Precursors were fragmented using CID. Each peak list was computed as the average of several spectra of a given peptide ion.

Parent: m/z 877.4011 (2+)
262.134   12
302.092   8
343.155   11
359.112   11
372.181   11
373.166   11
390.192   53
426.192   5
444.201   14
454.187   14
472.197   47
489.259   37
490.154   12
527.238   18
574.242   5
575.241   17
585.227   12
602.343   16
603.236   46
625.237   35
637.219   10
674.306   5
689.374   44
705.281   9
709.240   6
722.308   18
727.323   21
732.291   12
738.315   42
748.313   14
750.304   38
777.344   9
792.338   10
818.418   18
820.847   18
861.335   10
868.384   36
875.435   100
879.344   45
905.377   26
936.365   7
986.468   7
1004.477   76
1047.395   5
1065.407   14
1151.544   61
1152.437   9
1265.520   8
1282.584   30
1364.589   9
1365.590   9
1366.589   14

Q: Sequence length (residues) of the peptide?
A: 16 amino acid residues.

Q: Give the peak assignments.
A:
- y(2), 262.13
- y(3), 390.19
- y(4), 489.26
- y(5), 602.34
- y(6), 689.37
- y(7), 818.42
- y(8), 875.44
- y(9), 1004.48
- y(10), 1151.54
- y(11), 1282.58
- y(14)++, 792.34
- y(15)++, 820.85
- b(4), 343.16
- b(5), 472.20
- b(6), 603.24
- b(7), 750.30
- b(8), 879.34
- b(9), 936.37
- b(10), 1065.41
- b(11), 1152.44
- b(12), 1265.52
- b(13), 1364.59
- y(3)-H2O, 372.18
- y(3)-NH3, 373.17
- y(9)-H2O, 986.47
- b(5)-H2O, 454.19
- b(6)-H2O, 585.23
- b(7)-H2O, 732.29
- b(8)-H2O, 861.34
- b(10)-H2O, 1047.40
- a(5), 444.20
- a(6), 575.24
- a(7), 722.31
- parent-H2O++, 868.38
- internal-DGE, 302.09
- internal-GDGE, 359.11
- b(13) 13C, 1365.59
- b(13) 13C2, 1366.59

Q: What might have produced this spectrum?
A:
  LGDGEMFEGESLVQDK (high)

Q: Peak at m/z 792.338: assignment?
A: The signal at m/z 792.338 corresponds to y(14)++, namely the last 14 residues (DGEMFEGESLVQDK), charge 2+.

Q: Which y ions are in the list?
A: y2, y3, y4, y5, y6, y7, y8, y9, y10, y11, y14 and y15.

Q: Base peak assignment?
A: The ion observed at m/z 875.435 is y(8). It represents the last 8 residues (GESLVQDK), charge 1+.

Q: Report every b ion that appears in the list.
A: b4, b5, b6, b7, b8, b9, b10, b11, b12 and b13.